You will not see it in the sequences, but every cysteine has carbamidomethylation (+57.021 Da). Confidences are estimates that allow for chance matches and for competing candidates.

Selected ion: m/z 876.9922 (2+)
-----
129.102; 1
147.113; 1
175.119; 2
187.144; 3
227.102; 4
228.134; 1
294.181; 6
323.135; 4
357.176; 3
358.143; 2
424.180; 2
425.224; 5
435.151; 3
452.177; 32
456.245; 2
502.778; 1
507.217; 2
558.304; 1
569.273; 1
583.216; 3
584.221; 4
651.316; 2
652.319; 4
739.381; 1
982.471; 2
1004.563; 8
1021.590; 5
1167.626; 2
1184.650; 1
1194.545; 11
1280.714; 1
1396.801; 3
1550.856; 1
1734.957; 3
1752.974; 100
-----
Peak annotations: 175.119 -> y1+, 558.304 -> y5+, 1021.590 -> y9+, 1184.650 -> y10+, 1396.801 -> y12+, 228.134 -> b2+, 357.176 -> b3+, 456.245 -> b4+, 1004.563 -> y9-NH3+, 1167.626 -> y10-NH3+, 1280.714 -> y11-NH3+, 1752.974 -> precursor+
Proposed peptides:
1) LNEVLYPPLRPSQAR [0.90]
PTMs: none; Calculated monoisotopic mass: 1751.9683 Da; Order not shown by the fragments: L1-N2, P7-R10, P11-A14

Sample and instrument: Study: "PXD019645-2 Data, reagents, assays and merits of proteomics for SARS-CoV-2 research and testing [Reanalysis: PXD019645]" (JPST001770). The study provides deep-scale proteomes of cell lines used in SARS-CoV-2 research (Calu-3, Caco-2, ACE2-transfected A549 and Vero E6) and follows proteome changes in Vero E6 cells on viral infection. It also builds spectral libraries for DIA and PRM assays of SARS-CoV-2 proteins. Cleaved with trypsin. Acquisition instrument: Orbitrap Fusion Lumos.